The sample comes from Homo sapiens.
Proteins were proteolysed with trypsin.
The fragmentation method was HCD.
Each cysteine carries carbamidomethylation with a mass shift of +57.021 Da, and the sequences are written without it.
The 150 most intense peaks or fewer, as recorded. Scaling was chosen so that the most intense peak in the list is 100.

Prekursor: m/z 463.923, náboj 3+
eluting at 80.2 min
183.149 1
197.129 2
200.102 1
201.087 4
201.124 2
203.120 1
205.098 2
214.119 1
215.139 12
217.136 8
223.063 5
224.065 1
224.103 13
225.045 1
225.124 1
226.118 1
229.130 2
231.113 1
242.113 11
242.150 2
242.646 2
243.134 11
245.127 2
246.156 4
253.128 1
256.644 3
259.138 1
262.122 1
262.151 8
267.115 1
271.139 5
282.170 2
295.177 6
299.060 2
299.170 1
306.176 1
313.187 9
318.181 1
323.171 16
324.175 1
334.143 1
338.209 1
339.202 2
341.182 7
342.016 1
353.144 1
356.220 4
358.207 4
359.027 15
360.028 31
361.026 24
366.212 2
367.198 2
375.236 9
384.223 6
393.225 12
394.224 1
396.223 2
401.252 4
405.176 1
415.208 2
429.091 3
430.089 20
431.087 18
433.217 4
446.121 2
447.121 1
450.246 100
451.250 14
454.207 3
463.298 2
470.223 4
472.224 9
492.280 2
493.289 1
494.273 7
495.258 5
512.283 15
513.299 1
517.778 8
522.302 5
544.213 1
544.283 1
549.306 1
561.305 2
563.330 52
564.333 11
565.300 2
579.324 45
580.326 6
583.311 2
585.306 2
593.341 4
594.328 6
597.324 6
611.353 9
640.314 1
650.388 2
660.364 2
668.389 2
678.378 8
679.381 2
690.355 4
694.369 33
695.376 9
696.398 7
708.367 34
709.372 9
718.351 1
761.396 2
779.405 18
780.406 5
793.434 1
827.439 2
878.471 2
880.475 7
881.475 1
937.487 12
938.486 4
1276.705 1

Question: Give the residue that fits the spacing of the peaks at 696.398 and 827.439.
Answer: The interval measures 131.041 and matches methionine (M), residue mass 131.040.

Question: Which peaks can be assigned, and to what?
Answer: y2 246.156, y3 393.225, y4 450.246, y5 563.330, y5²⁺ 282.170, y6 694.369, y7 793.434, y8 880.475, y9 937.487, y10²⁺ 517.778, b2 243.134, b3 356.220, b6 597.324, b7 696.398, b8 827.439, y2-NH3 229.130, y4-NH3 433.217, b2-H2O 225.124, b3-H2O 338.209, b5-H2O 492.280, b6-H2O 579.324, b7-H2O 678.378, a2 215.139, internal GF 205.098, internal PGS-H2O 224.103, internal PGS 242.113, internal LGF 318.181, internal PGSV 341.182, internal PGSVM 472.224, internal PGSVML 585.306, y3 M+1 394.224, y4 M+1 451.250, y5 M+1 564.333, b6-H2O M+1 580.326, b7-H2O M+1 679.381, y6 M+1 695.376, y8 M+1 881.475, y9 M+1 938.486

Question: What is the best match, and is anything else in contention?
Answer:
#1 ELLPGSVMLGFAR (confident, 99%)

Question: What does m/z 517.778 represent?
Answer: m/z: 517.778 | Ion: y10²⁺ | Description: the last 10 residues (PGSVMLGFAR), charge 2+

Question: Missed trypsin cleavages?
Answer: Zero.

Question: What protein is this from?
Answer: Interferon-induced 35 kDa protein (IFI35, P80217), residues 173 to 185.